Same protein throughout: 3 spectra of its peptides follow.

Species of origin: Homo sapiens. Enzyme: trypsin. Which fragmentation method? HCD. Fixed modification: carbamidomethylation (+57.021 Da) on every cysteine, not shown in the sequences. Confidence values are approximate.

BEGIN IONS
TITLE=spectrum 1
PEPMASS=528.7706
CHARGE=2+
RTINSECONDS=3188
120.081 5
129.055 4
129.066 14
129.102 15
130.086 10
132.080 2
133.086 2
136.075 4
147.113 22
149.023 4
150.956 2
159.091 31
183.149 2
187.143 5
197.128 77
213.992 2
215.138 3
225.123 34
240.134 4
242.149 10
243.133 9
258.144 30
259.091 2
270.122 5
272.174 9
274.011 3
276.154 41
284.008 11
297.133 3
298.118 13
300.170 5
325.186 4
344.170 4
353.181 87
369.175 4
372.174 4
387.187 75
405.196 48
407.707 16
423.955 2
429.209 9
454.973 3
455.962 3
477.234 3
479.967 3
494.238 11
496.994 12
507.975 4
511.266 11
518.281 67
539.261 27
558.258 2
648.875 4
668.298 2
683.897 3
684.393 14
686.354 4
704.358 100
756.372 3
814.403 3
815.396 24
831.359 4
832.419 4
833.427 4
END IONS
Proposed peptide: (pyro)-QIQWLEEK, probability 99%
Fragment assignments: y1 +K (147.113); y2 +E (276.154); y3 +E (405.196); y4 +L (518.281); y5 +W (704.358); y6 +Q (832.419); b2 +(pyro)-QI (225.123); b3 +Q (353.181); b4 +W (539.261); y1-H2O (129.102); y1-NH3 (130.086); y2-H2O (258.144); y3-H2O (387.187); y5-H2O (686.354); y5-NH3++ (344.170); y6-H2O (814.403); y6-NH3 (815.396); y6-H2O++ (407.707); a2 (197.128); a3 (325.186); a4 (511.266); internal-LE-CO (215.138); internal-IQ (242.149); internal-LE (243.133); internal-EE (259.091); internal-WL-CO (272.174); internal-WL (300.170); internal-LEE (372.174); internal-WLE (429.209); internal-WLEE (558.258); imm W (159.091)

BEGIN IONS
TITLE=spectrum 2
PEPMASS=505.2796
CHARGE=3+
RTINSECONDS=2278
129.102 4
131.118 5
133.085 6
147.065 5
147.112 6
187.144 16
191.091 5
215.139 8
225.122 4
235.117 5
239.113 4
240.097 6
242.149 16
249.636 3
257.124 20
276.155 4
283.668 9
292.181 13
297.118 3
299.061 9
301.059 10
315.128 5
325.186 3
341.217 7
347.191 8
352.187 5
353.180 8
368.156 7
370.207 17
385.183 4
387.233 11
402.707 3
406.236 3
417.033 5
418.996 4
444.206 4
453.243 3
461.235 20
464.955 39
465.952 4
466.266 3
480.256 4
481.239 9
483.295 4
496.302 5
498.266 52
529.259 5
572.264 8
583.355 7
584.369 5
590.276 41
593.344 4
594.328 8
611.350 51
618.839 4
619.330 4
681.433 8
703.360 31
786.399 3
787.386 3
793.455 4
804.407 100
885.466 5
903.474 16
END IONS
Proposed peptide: LQQQIVTIENAEK, probability 99%
Fragment assignments: y1 +K (147.112); y2 +E (276.155); y3 +A (347.191); y4 +N (461.235); y5 +E (590.276); y6 +I (703.360); y6++ (352.187); y7 +T (804.407); y7++ (402.707); y8 +V (903.474); b2 +LQ (242.149); b3 +Q (370.207); b4 +Q (498.266); b5 +I (611.350); y1-H2O (129.102); y4-NH3 (444.206); y5-H2O (572.264); y7-H2O (786.399); y7-NH3 (787.386); y8-H2O (885.466); b2-NH3 (225.122); b3-NH3 (353.180); b4-H2O (480.256); b4-NH3 (481.239); b5-H2O (593.344); b5-NH3 (594.328); b7-H2O (793.455); a5 (583.355); internal-TI-CO (187.144); internal-TI (215.139); internal-QQ (257.124); internal-ENA-H2O (297.118); internal-ENA (315.128); internal-QIV (341.217); internal-QQQ (385.183)

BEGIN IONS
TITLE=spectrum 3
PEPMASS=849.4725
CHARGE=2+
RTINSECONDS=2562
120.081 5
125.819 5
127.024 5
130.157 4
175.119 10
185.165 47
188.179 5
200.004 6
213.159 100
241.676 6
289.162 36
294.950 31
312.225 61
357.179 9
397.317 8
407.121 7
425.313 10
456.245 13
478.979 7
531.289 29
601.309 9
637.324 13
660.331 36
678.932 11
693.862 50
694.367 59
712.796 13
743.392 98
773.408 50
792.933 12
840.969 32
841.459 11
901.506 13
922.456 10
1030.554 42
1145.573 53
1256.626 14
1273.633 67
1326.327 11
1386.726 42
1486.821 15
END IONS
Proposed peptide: LVVLQDEKLELENR, probability 99%
Fragment assignments: y1 +R (175.119); y2 +N (289.162); y4 +LE (531.289); y5 +E (660.331); y6 +L (773.408); y7 +K (901.506); y8 +E (1030.554); y9 +D (1145.573); y10 +Q (1273.633); y10++ (637.324); y11 +L (1386.726); y11++ (693.862); y12++ +V (743.392); y13++ +V (792.933); b2 +LV (213.159); b3 +V (312.225); b4 +L (425.313); y10-NH3 (1256.626); a2 (185.165); a4 (397.317); parent-NH3++ (840.969); internal-LQD (357.179); internal-VLQD (456.245); y11++ isotope (694.367)

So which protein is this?
Centrosomal protein of 83 kDa (CEP83, Q9Y592).

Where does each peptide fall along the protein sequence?
LVVLQDEKLELENR (391-404), LQQQIVTIENAEK (451-463), QIQWLEEK (532-539).

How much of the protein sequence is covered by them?
Sequence coverage: 35/701 residues, 5%.